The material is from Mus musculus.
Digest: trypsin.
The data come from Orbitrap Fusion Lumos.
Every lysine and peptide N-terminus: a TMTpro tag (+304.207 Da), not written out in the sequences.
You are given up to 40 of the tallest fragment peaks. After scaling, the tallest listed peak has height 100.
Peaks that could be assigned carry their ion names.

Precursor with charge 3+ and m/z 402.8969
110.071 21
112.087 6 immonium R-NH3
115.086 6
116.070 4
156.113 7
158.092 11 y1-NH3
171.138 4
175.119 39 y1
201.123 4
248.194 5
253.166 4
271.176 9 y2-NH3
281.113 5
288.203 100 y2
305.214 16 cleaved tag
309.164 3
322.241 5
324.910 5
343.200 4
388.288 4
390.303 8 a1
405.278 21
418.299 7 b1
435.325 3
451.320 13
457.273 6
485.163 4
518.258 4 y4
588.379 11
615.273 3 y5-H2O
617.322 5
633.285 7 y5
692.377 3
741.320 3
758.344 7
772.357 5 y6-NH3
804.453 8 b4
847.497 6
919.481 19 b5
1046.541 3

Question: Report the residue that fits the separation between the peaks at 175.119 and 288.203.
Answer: The separation is 113.084, consistent with leucine or isoleucine (L/I) at residue mass 113.084.

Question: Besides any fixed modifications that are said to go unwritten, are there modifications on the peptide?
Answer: No, nothing to report.

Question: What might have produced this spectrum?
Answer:
#1 IRDDDLR (0.99)

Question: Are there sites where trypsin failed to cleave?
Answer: 1 in total, after R2.